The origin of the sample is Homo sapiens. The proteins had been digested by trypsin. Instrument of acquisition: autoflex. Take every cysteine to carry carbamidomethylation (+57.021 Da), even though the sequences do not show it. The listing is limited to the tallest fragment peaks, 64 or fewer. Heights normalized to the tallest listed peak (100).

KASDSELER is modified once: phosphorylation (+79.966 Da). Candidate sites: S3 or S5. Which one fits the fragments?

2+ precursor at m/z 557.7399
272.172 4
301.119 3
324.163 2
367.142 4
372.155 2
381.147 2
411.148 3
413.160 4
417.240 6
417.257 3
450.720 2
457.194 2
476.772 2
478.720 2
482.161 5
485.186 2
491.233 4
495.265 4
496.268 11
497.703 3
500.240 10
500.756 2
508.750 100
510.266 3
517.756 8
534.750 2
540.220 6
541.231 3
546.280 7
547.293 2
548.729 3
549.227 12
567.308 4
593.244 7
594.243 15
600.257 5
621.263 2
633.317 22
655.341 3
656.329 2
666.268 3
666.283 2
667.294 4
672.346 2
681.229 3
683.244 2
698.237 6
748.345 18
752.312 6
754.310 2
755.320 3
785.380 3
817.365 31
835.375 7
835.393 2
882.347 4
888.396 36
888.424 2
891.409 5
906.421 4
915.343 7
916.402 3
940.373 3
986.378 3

Putting the modification on S3 matches b4 at 482.161, y5 at 633.317 and y6 at 748.345; putting it on S5 does not. The peptide is KAS[+79.9663]DSELER; the site is S3.

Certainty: 0.99
Interpreted peaks:
- 367.142: b3
- 417.240: y3
- 482.161: b4
- 485.186: y8-NH3^2+
- 508.750: p-H3PO4^2+
- 546.280: y4
- 548.729: p-H2O^2+
- 549.227: p-NH3^2+
- 600.257: b6-H3PO4
- 633.317: y5
- 698.237: b6
- 748.345: y6
- 817.365: y7-H3PO4
- 888.396: y8-H3PO4
- 915.343: y7
- 940.373: b8
- 986.378: y8